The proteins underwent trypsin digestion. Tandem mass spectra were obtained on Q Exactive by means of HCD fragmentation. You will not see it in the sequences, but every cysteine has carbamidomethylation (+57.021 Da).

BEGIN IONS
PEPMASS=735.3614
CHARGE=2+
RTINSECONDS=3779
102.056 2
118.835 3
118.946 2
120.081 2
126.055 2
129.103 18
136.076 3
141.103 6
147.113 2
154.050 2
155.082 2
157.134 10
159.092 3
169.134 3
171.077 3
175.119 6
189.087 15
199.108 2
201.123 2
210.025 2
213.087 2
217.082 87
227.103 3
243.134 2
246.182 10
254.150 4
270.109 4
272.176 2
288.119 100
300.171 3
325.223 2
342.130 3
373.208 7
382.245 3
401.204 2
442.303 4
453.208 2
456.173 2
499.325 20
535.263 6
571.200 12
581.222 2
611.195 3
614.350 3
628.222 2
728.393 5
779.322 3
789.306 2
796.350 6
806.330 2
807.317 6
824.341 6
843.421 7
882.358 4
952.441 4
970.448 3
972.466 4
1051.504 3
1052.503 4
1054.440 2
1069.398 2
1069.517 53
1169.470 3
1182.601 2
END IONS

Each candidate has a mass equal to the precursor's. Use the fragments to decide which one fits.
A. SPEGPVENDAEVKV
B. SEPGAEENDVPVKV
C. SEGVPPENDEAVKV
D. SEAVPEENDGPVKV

The answer is SEAVPEENDGPVKV, option D.

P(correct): 0.99
Assigned peaks: 102.056: immonium E; 155.082: internal GP; 189.087: a2; 199.108: internal PE-CO; 217.082: b2; 227.103: internal PE; 246.182: y2; 254.150: internal GPV; 270.109: b3-H2O; 288.119: b3; 325.223: internal PVK; 382.245: internal GPVK; 442.303: y4; 499.325: y5; 614.350: y6; 728.393: y7; 1182.601: y11